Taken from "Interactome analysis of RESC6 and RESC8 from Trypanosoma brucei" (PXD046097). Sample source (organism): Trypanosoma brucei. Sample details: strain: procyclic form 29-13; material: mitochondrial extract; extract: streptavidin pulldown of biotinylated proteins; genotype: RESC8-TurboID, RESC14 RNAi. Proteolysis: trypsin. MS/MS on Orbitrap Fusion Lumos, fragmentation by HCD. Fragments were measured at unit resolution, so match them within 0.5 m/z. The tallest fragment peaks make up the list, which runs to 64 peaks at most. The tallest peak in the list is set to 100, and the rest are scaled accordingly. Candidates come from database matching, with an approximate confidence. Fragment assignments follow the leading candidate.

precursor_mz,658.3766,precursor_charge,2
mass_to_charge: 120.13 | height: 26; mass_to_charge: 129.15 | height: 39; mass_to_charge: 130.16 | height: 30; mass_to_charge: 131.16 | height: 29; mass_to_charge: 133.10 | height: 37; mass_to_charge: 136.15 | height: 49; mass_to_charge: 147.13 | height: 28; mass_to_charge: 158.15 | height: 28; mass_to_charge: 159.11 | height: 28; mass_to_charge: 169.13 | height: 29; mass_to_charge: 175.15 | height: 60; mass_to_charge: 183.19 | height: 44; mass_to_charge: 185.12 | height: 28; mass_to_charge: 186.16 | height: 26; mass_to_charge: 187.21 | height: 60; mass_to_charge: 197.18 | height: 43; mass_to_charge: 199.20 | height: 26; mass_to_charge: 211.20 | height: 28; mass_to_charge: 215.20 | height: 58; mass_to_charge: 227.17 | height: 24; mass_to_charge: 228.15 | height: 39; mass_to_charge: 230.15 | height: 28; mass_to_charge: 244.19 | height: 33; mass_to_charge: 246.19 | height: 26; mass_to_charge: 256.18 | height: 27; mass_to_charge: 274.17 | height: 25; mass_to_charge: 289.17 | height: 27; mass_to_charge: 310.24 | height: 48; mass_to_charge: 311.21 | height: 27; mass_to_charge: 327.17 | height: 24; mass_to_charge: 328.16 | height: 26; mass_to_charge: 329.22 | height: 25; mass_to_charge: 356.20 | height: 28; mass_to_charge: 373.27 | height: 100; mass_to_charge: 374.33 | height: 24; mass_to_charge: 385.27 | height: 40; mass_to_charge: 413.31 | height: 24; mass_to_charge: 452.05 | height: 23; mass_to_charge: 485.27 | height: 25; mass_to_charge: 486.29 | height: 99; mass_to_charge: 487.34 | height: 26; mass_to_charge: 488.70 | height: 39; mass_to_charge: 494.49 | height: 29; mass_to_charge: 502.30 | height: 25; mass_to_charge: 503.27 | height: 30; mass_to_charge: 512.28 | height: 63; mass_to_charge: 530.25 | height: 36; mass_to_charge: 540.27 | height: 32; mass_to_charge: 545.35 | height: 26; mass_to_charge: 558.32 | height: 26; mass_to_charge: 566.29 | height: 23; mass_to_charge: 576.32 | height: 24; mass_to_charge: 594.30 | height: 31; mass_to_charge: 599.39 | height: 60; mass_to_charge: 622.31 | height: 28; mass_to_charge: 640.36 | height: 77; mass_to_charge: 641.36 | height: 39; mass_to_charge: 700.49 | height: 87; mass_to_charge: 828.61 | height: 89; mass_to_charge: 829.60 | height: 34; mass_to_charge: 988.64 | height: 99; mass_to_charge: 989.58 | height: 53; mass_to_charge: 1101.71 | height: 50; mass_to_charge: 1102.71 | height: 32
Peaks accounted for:
175.15,y1+
373.27,y3+
486.29,y4+
599.39,y5+
700.49,y6+
828.61,y7+
988.64,y8+
1101.71,y9+
215.20,b2+
328.16,b3+
158.15,y1-NH3+
356.20,y3-NH3+
197.18,b2-H2O+
310.24,b3-H2O+
187.21,a2+
374.33,y3+ 13C
487.34,y4+ 13C
829.60,y7+ 13C
989.58,y8+ 13C
1102.71,y9+ 13C
Peptide matches:
  LTLC[Carbamidomethyl]QTILPTR: confident, 99%
PTMs: carbamidomethylation on C4
Chemical formula: C57H102N16O17S
Cleavages seen: 8 of 10
Protein: Uncharacterized protein (Tb06.5F5.940, Q583L9)
Species: Trypanosoma brucei
Measured neutral mass: 1314.739 Da
Residues the ladder does not order: L1-T2, P9-T10